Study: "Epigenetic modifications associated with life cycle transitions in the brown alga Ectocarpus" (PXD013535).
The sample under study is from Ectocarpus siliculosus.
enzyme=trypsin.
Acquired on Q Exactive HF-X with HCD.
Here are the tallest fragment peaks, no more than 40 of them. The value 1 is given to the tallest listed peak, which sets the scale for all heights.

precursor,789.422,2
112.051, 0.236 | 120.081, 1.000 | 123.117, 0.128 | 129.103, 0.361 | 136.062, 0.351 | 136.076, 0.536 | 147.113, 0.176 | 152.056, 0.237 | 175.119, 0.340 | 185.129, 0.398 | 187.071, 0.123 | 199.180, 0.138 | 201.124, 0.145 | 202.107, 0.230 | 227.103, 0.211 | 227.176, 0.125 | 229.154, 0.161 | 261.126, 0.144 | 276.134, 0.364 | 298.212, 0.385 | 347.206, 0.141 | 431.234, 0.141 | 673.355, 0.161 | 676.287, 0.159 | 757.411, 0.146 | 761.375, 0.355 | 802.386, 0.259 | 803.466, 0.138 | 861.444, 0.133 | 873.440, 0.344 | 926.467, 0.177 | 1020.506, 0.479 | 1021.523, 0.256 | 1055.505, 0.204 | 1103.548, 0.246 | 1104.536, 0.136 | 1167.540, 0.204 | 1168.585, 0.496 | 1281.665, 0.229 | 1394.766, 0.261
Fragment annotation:
y1 +R	175.119
y3 +QQ	431.234
y5 +EL	673.355
y7 +AE	873.440
y8 +F	1020.506
y9 +M(ox)	1167.540
b2 +LA	185.129
b3 +L	298.212
y9-CH4SO	1103.548
immonium F	120.081
Putative peptide: LALLM(ox)FAEELQQR - 99%
Modifications: oxidation on M5; Molecular formula: C70H116N18O21S; Protein match: Uncharacterized protein (Esi_0008_0150, D7G717); Protein positions: 285-297; Taxon: Ectocarpus siliculosus; Measured neutral mass: 1576.829 Da